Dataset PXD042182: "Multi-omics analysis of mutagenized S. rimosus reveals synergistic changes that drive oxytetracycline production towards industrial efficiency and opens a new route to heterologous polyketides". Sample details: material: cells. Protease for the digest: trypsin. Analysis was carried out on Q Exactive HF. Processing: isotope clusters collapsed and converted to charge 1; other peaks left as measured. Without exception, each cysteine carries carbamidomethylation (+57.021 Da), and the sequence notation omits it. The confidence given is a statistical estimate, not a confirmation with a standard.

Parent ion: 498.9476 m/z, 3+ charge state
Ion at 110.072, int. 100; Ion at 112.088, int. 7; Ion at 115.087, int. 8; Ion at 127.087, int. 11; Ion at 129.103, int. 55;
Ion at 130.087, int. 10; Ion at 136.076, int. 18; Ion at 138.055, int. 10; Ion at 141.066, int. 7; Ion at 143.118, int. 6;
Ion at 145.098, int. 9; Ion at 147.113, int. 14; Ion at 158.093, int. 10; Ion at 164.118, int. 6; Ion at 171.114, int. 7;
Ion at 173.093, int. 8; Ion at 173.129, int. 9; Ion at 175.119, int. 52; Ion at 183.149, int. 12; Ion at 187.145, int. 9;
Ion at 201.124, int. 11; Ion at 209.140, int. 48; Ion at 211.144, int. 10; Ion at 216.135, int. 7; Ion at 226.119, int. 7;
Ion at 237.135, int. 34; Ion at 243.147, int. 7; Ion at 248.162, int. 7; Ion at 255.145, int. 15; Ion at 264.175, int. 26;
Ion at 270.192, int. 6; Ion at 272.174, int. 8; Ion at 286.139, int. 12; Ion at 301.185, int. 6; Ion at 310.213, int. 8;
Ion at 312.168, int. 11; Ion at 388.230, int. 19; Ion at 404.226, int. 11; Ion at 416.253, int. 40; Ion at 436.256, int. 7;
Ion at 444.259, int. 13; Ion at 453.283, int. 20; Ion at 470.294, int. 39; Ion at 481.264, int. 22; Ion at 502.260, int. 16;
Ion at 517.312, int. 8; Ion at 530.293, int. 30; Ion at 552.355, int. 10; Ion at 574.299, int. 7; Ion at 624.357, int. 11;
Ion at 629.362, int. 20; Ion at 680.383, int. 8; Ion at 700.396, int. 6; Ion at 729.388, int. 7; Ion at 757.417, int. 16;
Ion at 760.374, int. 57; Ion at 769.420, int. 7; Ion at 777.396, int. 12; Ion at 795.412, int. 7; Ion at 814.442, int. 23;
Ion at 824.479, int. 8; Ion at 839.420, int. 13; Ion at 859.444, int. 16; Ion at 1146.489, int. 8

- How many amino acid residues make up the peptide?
  Peptide length = 15 residues.

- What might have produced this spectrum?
  NKPIVEGGAVNPATK (0.99)

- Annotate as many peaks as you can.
  y1-H2O+ 129.103; y1-NH3+ 130.087; y1+ 147.113; b2-NH3+ 226.119; b2+ 243.147; y2+ 248.162; internal-VEG 286.139; y3-H2O+ 301.185; internal-PIV 310.213; y4+ 416.253; b4-NH3+ 436.256; b4+ 453.283; y5+ 530.293; b5+ 552.355; y6+ 629.362; y7+ 700.396; y8+ 757.417; y9+ 814.442

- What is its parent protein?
  Acyl-homoserine lactone acylase QuiP (quiP, A0ABY3Z5H8), residues 244 to 258.

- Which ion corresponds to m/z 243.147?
  m/z 243.147, ion b2+, the first 2 residues (NK), charge 1+.

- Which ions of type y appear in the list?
  y1, y2, y4, y5, y6, y7, y8 and y9.